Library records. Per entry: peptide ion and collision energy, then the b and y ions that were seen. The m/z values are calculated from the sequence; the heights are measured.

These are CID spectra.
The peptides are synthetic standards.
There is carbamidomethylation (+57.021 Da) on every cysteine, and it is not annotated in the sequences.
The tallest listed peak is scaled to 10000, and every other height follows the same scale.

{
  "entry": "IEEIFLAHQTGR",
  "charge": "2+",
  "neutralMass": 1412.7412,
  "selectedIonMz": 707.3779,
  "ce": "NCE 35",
  "mz": [232.14, 243.13, 333.19, 335.17, 372.18, 391.72, 461.25, 465.25, 485.26, 521.79, 586.31, 598.31, 632.33, 650.84, 669.34, 745.41, 782.43, 816.45, 929.50, 953.51, 1042.58, 1081.57, 1171.62, 1182.62, 1239.64],
  "intensity": [400, 1400, 1000, 100, 3201, 300, 2500, 1100, 1300, 2200, 4199, 8701, 1600, 2200, 10000, 700, 7002, 1000, 9902, 1700, 1600, 1200, 1500, 600, 300],
  "label": ["y2", "b2", "y3", "y6++", "b3", "y7++", "y4", "y8++", "b4", "y9++", "y10++", "y5", "b5", "y11++", "y6", "b6", "y7", "b7", "y8", "b8", "y9", "b9", "y10", "b10", "b11"]
}

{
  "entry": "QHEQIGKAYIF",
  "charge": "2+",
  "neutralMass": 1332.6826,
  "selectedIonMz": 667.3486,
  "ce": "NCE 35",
  "mz": [266.12, 279.17, 395.17, 442.23, 513.27, 523.23, 528.27, 534.79, 584.81, 603.32, 636.31, 641.37, 693.33, 698.39, 811.47, 821.43, 892.46, 939.53, 1055.53, 1068.57],
  "intensity": [227, 1591, 454, 227, 454, 454, 1591, 1136, 10000, 4546, 2273, 454, 227, 1818, 682, 454, 454, 682, 909, 1136],
  "label": ["b2", "y2", "b3", "y3", "y4", "b4", "b9++", "y9++", "b10++", "y10++", "b5", "y5", "b6", "y6", "y7", "b7", "b8", "y8", "b9", "y9"]
}

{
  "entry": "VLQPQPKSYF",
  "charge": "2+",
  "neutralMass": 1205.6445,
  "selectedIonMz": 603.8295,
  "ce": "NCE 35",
  "mz": [213.16, 329.15, 341.22, 433.72, 439.76, 497.75, 521.29, 544.28, 554.30, 566.33, 641.33, 791.48, 866.44, 878.51, 994.50, 1041.57],
  "intensity": [900, 200, 2800, 300, 300, 2500, 900, 100, 300, 1200, 2000, 200, 10000, 300, 400, 1000],
  "label": ["b2", "y2", "b3", "y7++", "b8++", "y8++", "b9++", "y4", "y9++", "b5", "y5", "b7", "y7", "b8", "y8", "b9"]
}

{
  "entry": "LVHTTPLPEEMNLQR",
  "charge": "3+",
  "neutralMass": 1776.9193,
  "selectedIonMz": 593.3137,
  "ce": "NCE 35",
  "mz": [175.12, 303.18, 325.19, 331.18, 350.22, 381.73, 395.70, 416.26, 430.26, 494.78, 508.75, 530.30, 552.31, 559.30, 613.81, 624.82, 649.37, 661.35, 681.84, 714.86, 738.38, 762.45, 790.39, 802.41, 919.43, 988.55, 1016.48, 1117.59],
  "intensity": [100, 900, 300, 200, 100, 600, 300, 600, 500, 1000, 10000, 1600, 600, 1600, 200, 800, 200, 1100, 900, 200, 1899, 6602, 1000, 2000, 300, 200, 900, 200],
  "label": ["y1", "y2", "b6++", "y5++", "b3", "b7++", "y6++", "y3", "b8++", "b9++", "y8++", "y4", "b5", "b10++", "y10++", "b11++", "b6", "y5", "b12++", "y12++", "b13++", "b7", "y6", "b14++", "y7", "b9", "y8", "b10"]
}

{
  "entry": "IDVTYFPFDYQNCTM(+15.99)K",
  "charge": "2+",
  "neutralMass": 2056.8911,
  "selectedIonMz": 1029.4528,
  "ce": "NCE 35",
  "mz": [395.20, 429.23, 555.23, 592.30, 660.27, 669.27, 733.81, 739.37, 797.33, 815.34, 865.86, 915.40, 960.39, 972.91, 983.49, 1075.42, 1098.51, 1222.49, 1261.58, 1319.54, 1389.64, 1466.61, 1503.68, 1629.67],
  "intensity": [100, 100, 100, 600, 500, 400, 1100, 1400, 400, 300, 700, 500, 800, 100, 300, 500, 200, 400, 200, 10000, 300, 4199, 100, 600],
  "label": ["y3", "b4", "y4", "b5", "y10++", "y5", "y11++", "b6", "y6", "y12++", "y13++", "y14++", "y7", "y15++", "b8", "y8", "b9", "y9", "b10", "y10", "b11", "y11", "b12", "y12"]
}

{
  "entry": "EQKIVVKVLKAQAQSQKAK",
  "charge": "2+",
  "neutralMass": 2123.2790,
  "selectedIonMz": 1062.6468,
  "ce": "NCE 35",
  "mz": [346.24, 386.20, 474.30, 499.29, 561.34, 598.36, 689.39, 697.42, 714.44, 760.43, 813.51, 825.52, 870.05, 888.49, 890.03, 924.59, 934.10, 954.08, 959.53, 989.59, 998.13, 1037.67, 1087.62, 1165.77, 1200.71, 1236.80, 1299.77, 1364.86, 1427.87, 1435.90, 1526.94, 1563.96, 1626.01, 1650.99, 1739.09, 1779.05],
  "intensity": [118, 471, 235, 471, 1177, 941, 588, 1294, 235, 2471, 706, 1294, 2118, 2354, 1882, 5059, 1647, 5410, 9648, 8237, 10000, 5410, 5649, 2118, 6235, 2235, 6235, 1530, 5176, 706, 3530, 1059, 2705, 353, 471, 588],
  "label": ["y3", "b3", "y4", "b4", "y5", "b5", "y6", "b6", "y13++", "y7", "y15++", "b7", "y16++", "y8", "b16++", "b8", "y17++", "b17++", "y9", "b18++", "y18++", "b9", "y10", "b10", "y11", "b11", "y12", "b12", "y13", "b13", "y14", "b14", "y15", "b15", "y16", "b16"]
}

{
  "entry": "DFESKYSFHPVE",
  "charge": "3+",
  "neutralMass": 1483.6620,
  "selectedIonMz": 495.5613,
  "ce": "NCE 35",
  "mz": [148.06, 241.12, 263.10, 304.14, 344.18, 358.17, 385.67, 392.15, 429.19, 439.71, 479.18, 481.24, 503.75, 547.27, 571.25, 607.27, 611.79, 619.78, 628.31, 669.31, 685.32, 715.34, 878.40],
  "intensity": [600, 100, 2400, 100, 400, 200, 200, 400, 300, 300, 400, 700, 100, 2400, 600, 400, 10000, 600, 1899, 9800, 300, 600, 200],
  "label": ["y1", "y4++", "b2", "b5++", "y3", "y6++", "b6++", "b3", "b7++", "y7++", "b4", "y4", "y8++", "y9++", "b9++", "b5", "y10++", "b10++", "y5", "b11++", "y11++", "y6", "y7"]
}

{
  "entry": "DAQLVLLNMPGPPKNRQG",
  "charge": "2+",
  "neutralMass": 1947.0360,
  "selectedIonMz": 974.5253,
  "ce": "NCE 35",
  "mz": [315.13, 360.20, 428.21, 474.24, 527.28, 541.28, 602.34, 640.37, 654.85, 699.39, 711.39, 737.91, 753.45, 760.92, 794.93, 796.44, 817.46, 853.46, 867.49, 872.98, 881.49, 917.01, 937.01, 950.52, 998.53, 1081.56, 1195.60, 1308.68, 1421.77, 1520.84, 1588.85],
  "intensity": [400, 200, 900, 600, 1200, 200, 100, 1200, 300, 300, 700, 200, 1000, 400, 100, 1600, 600, 800, 600, 1200, 800, 1899, 1100, 10000, 2000, 2400, 3701, 2400, 2500, 600, 200],
  "label": ["b3", "y3", "b4", "y4", "b5", "y10++", "y5", "b6", "y12++", "y6", "y13++", "b14++", "b7", "y14++", "b15++", "y7", "y15++", "y8", "b8", "b16++", "y16++", "y17++", "b17++", "y9", "b9", "y10", "y11", "y12", "y13", "y14", "b15"]
}

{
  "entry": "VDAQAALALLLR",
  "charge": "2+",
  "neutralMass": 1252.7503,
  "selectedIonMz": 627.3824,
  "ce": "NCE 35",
  "mz": [215.10, 286.14, 288.20, 385.27, 401.29, 414.20, 485.24, 514.37, 520.33, 556.27, 577.85, 585.41, 669.36, 698.49, 740.39, 769.53, 840.57, 853.48, 966.56, 968.63, 1039.66, 1154.69],
  "intensity": [800, 800, 5898, 200, 6699, 1400, 3201, 9302, 1000, 3601, 700, 10000, 5801, 6299, 5898, 7100, 5098, 6201, 7402, 1300, 1000, 200],
  "label": ["b2", "b3", "y2", "y7++", "y3", "b4", "b5", "y4", "y10++", "b6", "y11++", "y5", "b7", "y6", "b8", "y7", "y8", "b9", "b10", "y9", "y10", "y11"]
}

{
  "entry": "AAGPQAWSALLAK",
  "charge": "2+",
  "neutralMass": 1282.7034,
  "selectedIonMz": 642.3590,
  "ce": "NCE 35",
  "mz": [218.15, 331.23, 425.21, 444.32, 496.25, 515.36, 542.81, 571.32, 602.39, 606.84, 682.33, 769.36, 788.47, 840.40, 859.50, 953.48, 987.56, 1066.57, 1084.61, 1137.61, 1141.64],
  "intensity": [400, 700, 300, 500, 1400, 600, 5400, 10000, 2000, 800, 800, 200, 4099, 300, 1899, 700, 300, 800, 300, 500, 500],
  "label": ["y2", "y3", "b5", "y4", "b6", "y5", "y10++", "y11++", "y6", "y12++", "b7", "b8", "y7", "b9", "y8", "b10", "y9", "b11", "y10", "b12", "y11"]
}